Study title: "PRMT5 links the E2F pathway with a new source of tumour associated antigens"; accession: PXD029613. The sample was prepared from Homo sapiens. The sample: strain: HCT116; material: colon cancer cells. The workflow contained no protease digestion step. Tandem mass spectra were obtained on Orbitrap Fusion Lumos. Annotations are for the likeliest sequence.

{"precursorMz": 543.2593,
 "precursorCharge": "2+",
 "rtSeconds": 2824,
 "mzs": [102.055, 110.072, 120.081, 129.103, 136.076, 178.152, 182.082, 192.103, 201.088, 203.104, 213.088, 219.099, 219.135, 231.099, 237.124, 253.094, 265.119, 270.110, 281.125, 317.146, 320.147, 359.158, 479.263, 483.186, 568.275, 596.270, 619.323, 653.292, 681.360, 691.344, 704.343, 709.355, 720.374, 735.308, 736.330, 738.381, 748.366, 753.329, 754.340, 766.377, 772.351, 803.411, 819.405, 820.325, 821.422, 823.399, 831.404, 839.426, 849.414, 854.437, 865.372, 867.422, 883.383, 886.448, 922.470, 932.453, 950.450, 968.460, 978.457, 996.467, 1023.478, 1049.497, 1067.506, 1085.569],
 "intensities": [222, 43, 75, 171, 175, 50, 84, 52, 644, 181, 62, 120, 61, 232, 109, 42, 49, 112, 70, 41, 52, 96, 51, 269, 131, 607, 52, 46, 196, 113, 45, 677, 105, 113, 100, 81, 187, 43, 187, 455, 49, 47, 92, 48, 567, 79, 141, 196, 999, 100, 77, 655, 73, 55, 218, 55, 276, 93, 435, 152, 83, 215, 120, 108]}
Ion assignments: 219.099 [y2 +EA]; 320.147 [y3 +T]; 231.099 [b2 +TE]; 483.186 [b4 +HD]; 596.270 [b5 +L]; 709.355 [b6 +L]; 766.377 [b7 +G]; 867.422 [b8 +T]; 996.467 [b9 +E]; 201.088 [y2-H2O]; 359.158 [y4-H2O]; 213.088 [b2-H2O]; 691.344 [b6-H2O]; 748.366 [b7-H2O]; 849.414 [b8-H2O]; 978.457 [b9-H2O]; 203.104 [a2]; 568.275 [a5]; 681.360 [a6]; 738.381 [a7]; 839.426 [a8]; 253.094 [internal HD]; 479.263 [internal HDLL]; 102.055 [Imm-E]; 110.072 [Imm-H]
First choice: TEHDLLGTEA
Assignment confidence: firm
PTMs: none; Monoisotopic mass: 1084.5037 Da; Precursor mass error: +0.3 ppm; From protein: GPI-anchor transamidase component GPAA1 (GPAA1, O43292); Protein positions: 185-194; Protein's organism: Homo sapiens; Precursor neutral mass: 1084.504 Da
Further peaks fit a co-eluting peptide: YTTDRVMTV (2+), giving 219.135 [y2]; 265.119 [b2]; 720.374 [y6]; 821.422 [y7]; 922.470 [y8]; 968.460 [b8]